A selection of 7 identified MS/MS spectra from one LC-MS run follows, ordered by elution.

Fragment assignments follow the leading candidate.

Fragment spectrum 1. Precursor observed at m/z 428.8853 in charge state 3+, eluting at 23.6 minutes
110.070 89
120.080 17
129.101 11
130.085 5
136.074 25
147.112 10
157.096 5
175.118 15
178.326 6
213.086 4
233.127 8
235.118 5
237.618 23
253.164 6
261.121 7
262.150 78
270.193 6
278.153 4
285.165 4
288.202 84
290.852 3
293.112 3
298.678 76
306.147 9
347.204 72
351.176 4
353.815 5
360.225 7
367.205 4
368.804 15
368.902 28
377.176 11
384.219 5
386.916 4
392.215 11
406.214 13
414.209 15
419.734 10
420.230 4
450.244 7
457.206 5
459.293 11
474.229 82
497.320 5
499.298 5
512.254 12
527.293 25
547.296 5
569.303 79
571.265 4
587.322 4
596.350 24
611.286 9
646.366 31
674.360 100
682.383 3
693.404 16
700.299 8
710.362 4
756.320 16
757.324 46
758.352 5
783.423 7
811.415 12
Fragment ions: imm H (110.070), imm F (120.080), y1 (175.118), int. PD (213.086), int. HP (235.118), y4^2+ (237.618), y2 (262.150), b2 (285.165), y5^2+ (306.147), y3 (377.176), b6^2+ (406.214), b3 (414.209), y4-17 (457.206), y4 (474.229), a4 (499.298), b8^2+ (512.254), b4 (527.293), y5 (611.286), a5 (646.366), b5 (674.360), y6 (758.352), a6 (783.423), b6 (811.415)
ID: RQELFHPDSR
Reliability: confident, 99%
Bond coverage: 8 of 9 | Observed mass: 1283.634 Da

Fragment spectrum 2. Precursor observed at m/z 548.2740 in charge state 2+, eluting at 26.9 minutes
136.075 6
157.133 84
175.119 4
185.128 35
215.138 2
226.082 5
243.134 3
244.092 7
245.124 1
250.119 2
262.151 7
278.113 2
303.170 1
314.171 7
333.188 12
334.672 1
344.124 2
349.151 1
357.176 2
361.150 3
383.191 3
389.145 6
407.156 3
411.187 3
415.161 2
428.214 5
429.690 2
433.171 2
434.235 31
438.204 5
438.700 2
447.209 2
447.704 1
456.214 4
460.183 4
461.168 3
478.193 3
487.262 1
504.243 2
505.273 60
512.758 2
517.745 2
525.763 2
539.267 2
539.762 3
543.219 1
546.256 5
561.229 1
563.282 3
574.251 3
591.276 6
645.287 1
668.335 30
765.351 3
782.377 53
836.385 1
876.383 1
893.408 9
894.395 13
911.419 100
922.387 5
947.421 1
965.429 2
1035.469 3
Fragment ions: imm Y (136.075), a2 (157.133), y1 (175.119), b2 (185.128), int. IE-28 (215.138), int. EN-18 (226.082), int. IE (243.134), int. EN (244.092), y2-17 (245.124), int. NY-28 (250.119), y2 (262.151), int. NY (278.113), b3 (314.171), y3 (333.188), y6^2+ (334.672), int. NYA (349.151), int. IEN (357.176), int. ENY-18 (389.145), int. ENY (407.156), b4-17 (411.187), b4 (428.214), y4 (434.235), y8-18^2+ (447.209), y8-17^2+ (447.704), y8^2+ (456.214), int. ENYA (478.193), y5-18 (487.262), y9-17^2+ (504.243), y5 (505.273), y9^2+ (512.758), prec-18^2+ (539.267), prec-17^2+ (539.762), a5 (563.282), b5-17 (574.251), b5 (591.276), b6-17 (645.287), y6 (668.335), y7-17 (765.351), y7 (782.377), y8-18 (893.408), y8-17 (894.395), y8 (911.419)
ID: AIENYATASR
Reliability: confident, 99%
Bond coverage: 9 of 9 | Observed mass: 1094.533 Da

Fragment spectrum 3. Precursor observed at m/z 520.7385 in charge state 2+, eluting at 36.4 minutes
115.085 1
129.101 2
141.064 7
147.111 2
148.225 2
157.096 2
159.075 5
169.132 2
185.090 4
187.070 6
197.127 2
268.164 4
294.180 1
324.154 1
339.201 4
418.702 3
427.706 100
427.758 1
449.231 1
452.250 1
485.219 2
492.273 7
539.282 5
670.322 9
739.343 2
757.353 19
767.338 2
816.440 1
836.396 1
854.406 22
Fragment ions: y1-18 (129.101), y1 (147.111), int. PS-28 (157.096), a2 (159.075), int. PS (185.090), b2 (187.070), y2 (294.180), y8-18^2+ (418.702), y8^2+ (427.706), y4 (452.250), y9^2+ (485.219), y5 (539.282), y6 (670.322), y7-18 (739.343), y7 (757.353), y8-18 (836.396), y8 (854.406)
ID: ADPSMSSAFK
Reliability: confident, 99%
Bond coverage: 8 of 9 | Observed mass: 1039.462 Da

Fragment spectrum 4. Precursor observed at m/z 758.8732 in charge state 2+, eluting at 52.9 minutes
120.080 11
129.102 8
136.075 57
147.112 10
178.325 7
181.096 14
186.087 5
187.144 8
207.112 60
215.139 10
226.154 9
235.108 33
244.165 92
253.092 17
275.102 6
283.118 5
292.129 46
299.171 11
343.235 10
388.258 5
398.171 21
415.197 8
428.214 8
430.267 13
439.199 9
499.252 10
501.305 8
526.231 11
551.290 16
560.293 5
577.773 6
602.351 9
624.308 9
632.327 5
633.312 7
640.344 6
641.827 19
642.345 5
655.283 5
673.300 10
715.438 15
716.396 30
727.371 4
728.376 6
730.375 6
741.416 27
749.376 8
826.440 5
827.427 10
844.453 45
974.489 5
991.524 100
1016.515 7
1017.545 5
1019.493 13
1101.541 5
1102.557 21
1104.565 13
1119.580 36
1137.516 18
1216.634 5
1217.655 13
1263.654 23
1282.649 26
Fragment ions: imm F (120.080), y1-18 (129.102), imm Y (136.075), y1 (147.112), a2 (207.112), y2-18 (226.154), b2 (235.108), y2 (244.165), int. YQ (292.129), y3 (343.235), b3 (398.171), int. QNTA (415.197), y4 (430.267), int. FYQ (439.199), y5 (501.305), b4 (526.231), y10-18^2+ (551.290), y10^2+ (560.293), y6 (602.351), y11-17^2+ (633.312), y11^2+ (641.827), b5-18 (655.283), b5 (673.300), y7 (716.396), y8-18 (826.440), y8-17 (827.427), y8 (844.453), y9-17 (974.489), y9 (991.524), y10-17 (1102.557), y10 (1119.580), y11 (1282.649)
ID: SFYQFQNTASVPK
Reliability: confident, 99%
Bond coverage: 11 of 12 | Observed mass: 1515.732 Da

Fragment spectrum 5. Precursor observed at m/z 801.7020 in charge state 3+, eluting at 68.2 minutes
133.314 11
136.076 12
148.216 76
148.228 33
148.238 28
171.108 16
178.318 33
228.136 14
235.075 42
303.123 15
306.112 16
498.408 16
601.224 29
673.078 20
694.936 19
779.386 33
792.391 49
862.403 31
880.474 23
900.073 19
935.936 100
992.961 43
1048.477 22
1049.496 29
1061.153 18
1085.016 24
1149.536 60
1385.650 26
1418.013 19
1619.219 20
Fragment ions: int. LN (228.136), b2 (235.075), b3 (306.112), y9 (862.403), b18^2+ (935.936), y18^2+ (992.961), y10 (1048.477), y19^2+ (1049.496), y20^2+ (1085.016), y11 (1149.536), y13 (1385.650)
ID: M(ox)SALNPAWMHVTWGAGGSTQER
Reliability: probable, 90%
Bond coverage: 8 of 21 | Observed mass: 2402.084 Da

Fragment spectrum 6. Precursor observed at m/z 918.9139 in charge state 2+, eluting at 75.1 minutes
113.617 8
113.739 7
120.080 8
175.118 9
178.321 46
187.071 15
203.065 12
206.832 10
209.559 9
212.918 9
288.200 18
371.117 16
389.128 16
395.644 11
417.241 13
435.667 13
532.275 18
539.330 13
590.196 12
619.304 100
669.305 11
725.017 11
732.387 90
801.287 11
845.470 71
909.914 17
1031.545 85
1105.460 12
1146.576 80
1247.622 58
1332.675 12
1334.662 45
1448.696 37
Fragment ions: y1 (175.118), int. GE (187.071), b2 (203.065), y2 (288.200), b4-18 (371.117), b4 (389.128), y3 (417.241), y4 (532.275), b6 (590.196), y5 (619.304), y6 (732.387), y7 (845.470), prec-18^2+ (909.914), y8 (1031.545), y9 (1146.576), y10 (1247.622), y11 (1334.662), y12 (1448.696)
ID: SDGENSTDWLLSDELR
Reliability: confident, 99%
Bond coverage: 13 of 15 | Observed mass: 1835.813 Da

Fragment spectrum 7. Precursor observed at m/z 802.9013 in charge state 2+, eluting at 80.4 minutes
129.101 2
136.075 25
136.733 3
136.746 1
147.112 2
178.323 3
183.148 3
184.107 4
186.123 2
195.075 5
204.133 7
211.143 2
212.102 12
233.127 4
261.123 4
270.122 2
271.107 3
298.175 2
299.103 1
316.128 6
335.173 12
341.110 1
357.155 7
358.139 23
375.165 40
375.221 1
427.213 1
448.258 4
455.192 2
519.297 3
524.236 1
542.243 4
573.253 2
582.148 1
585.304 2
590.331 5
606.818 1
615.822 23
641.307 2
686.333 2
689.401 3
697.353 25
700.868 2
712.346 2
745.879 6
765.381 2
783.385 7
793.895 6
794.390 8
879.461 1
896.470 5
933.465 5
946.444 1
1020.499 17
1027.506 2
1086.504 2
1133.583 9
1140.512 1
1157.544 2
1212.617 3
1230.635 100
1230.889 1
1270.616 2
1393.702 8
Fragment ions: y1-18 (129.101), imm Y (136.075), y1 (147.112), int. PL-28 (183.148), a2 (184.107), y2-18 (186.123), b2-17 (195.075), y2 (204.133), int. PL (211.143), b2 (212.102), int. PY-28 (233.127), int. PY (261.123), int. PLS (298.175), y3 (335.173), b3-18 (357.155), b3-17 (358.139), b3 (375.165), y4 (448.258), b4-17 (455.192), y5 (519.297), int. PLSED (542.243), b5 (585.304), y6 (590.331), y12-18^2+ (606.818), y12^2+ (615.822), int. PLSEDV (641.307), y7 (689.401), y13^2+ (697.353), y14^2+ (745.879), prec-18^2+ (793.895), prec-17^2+ (794.390), y9 (933.465), y10 (1020.499), b10 (1086.504), y11 (1133.583), b11-17 (1140.512), b11 (1157.544), y12-18 (1212.617), y12 (1230.635), b12 (1270.616), y13 (1393.702)
ID: NPYPLSEDVAAIMGK
Reliability: confident, 99%
Bond coverage: 13 of 14 | Observed mass: 1603.788 Da

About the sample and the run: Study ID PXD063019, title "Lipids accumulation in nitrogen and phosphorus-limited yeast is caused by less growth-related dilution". The study covers Yarrowia lipolytica and Rhodotorula toruloides. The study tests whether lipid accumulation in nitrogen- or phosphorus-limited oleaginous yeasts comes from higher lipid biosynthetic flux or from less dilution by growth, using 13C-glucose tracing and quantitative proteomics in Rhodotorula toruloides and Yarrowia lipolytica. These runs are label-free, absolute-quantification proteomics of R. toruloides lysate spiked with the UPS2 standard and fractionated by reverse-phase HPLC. Digestion: trypsin. Spectra were acquired by HCD fragmentation.